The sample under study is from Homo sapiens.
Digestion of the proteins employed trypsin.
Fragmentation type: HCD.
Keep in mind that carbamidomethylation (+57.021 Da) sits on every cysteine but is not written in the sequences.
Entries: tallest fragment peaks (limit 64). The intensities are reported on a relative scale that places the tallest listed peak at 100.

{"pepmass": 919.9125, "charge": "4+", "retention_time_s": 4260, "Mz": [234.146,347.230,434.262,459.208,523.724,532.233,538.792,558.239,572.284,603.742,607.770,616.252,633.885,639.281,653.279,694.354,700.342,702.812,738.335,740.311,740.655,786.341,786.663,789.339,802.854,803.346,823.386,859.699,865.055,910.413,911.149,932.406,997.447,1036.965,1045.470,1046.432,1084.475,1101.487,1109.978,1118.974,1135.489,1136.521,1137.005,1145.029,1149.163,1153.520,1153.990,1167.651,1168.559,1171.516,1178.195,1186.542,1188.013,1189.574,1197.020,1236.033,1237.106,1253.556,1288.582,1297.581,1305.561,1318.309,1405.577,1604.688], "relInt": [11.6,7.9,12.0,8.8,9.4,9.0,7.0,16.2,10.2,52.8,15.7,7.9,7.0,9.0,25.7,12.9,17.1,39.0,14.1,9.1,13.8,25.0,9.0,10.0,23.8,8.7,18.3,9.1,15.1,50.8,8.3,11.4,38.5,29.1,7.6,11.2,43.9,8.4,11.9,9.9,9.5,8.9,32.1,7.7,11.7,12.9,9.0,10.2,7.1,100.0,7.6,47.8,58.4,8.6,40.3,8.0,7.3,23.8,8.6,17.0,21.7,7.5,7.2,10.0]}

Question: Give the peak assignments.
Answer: y2 at 234.146, y3 at 347.230, y4 at 434.262, y6 at 694.354, y7 at 823.386, y8 at 910.413, y9 at 997.447, y10 at 1084.475, y11 at 1171.516, y19(2+) at 1036.965, y20(2+) at 1101.487, y21(2+) at 1137.005, y22(2+) at 1186.542, b8 at 932.406, b9 at 1046.432, b9(2+) at 523.724, b10(2+) at 603.742, b11 at 1305.561, b11(2+) at 653.279, b12(2+) at 702.812, b13(2+) at 738.335, b14 at 1604.688, b14(2+) at 802.854, b18(2+) at 1045.470, b19(2+) at 1109.978, b20(2+) at 1153.520, b21(2+) at 1197.020, b22(2+) at 1253.556, b23(3+) at 865.055, b7-H2O at 786.341, b21-H2O(2+) at 1188.013, b23-NH3(2+) at 1288.582

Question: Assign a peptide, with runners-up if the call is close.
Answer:
1) DTRNESTQNCVVAEPEKMESSISSSSEEMSLSK	confident, 99%

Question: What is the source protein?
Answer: Alpha-S1-casein (CSN1S1, P47710), residues 66 to 98.

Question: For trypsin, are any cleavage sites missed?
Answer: Number missed: 2, directly after R3 and K17.

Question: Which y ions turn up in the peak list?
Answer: y2, y3, y4, y6, y7, y8, y9, y10, y11, y19, y20, y21 and y22.